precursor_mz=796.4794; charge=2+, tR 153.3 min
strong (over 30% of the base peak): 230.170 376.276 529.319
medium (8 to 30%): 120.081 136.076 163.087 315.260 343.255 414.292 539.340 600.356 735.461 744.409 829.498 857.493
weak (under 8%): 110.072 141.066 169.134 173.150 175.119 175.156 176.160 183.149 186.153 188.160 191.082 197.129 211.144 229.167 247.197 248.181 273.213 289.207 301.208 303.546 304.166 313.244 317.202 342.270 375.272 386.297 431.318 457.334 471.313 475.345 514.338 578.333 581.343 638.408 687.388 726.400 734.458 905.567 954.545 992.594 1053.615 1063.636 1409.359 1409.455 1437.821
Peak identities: y1 +K[TMT6plex] = 376.276, y2 +Y = 539.340, y3 +V = 638.408, y4 +P = 735.461, y6 +GL = 905.567, y7 +S = 992.594, y8 +A = 1063.636, b1 +[TMT6plex]-L = 343.255, b2 +A = 414.292, b3 +D = 529.319, b4 +A = 600.356, b5 +S = 687.388, b6 +G = 744.409, b7 +L = 857.493, b8 +P = 954.545, b9 +V = 1053.615, b6-H2O = 726.400, a1 = 315.260, a2 = 386.297, a7 = 829.498, int PV-CO = 169.134, int LP-CO = 183.149, int PV = 197.129, int LP = 211.144, imm. Y = 136.076, whole tag = 230.170
Candidate peptides:
#1 [TMT6plex]-LADASGLPVYK[TMT6plex] [99%]
Elemental formula: C68[13C]8H124N14[15N]2O20 | Share of listed intensity explained: 78% | Cleavages seen: 10 of 10 | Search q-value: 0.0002 | Observed mass: 1590.944 Da | Residues the ladder does not order: none

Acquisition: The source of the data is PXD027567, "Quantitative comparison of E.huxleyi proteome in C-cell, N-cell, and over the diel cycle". Species: Emiliania huxleyi. Proteins were digested with trypsin. Fragmentation was carried out by HCD, with Q Exactive HF as the instrument.